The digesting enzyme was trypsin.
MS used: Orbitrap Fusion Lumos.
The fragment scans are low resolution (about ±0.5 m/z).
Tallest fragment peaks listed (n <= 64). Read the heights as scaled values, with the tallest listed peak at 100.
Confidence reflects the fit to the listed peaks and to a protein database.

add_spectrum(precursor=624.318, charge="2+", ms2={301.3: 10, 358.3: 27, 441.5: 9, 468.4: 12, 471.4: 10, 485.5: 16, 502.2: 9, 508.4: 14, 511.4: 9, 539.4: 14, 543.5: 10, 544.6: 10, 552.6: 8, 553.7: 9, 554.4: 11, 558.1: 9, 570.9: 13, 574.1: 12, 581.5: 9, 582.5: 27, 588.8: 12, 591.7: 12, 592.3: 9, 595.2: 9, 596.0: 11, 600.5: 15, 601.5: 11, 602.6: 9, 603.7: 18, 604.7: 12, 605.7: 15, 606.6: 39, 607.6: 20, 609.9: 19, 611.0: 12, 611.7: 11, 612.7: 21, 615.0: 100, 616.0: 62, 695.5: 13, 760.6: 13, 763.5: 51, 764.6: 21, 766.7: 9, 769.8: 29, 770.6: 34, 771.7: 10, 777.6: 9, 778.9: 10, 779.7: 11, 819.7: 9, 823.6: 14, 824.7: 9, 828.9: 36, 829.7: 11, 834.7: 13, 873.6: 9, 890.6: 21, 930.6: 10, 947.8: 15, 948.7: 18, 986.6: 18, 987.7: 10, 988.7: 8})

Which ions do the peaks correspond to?
y3 (301.3), y4 (358.3), b5-NH3 (468.4), y5 (471.4), b5 (485.5), y6 (600.5), precursor-H2O(2+) (615.0), b7-NH3 (760.6), y7 (763.5), y7 iso1 (764.6), b7 (777.6), y8 (834.7), b8-NH3 (873.6), b8 (890.6), b9-NH3 or y9-H2O (930.6), y9 (948.7)

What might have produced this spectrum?
* GLENAYELGPGK: firm, 99%

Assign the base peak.
m/z 615.0 is identified as precursor-H2O(2+), representing the whole peptide after loss of water.

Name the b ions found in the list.
b5, b7 and b8.

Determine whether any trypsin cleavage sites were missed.
The peptide contains none.

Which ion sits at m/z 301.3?
It is y3 at m/z 301.3: the last 3 residues (PGK), charge 1+.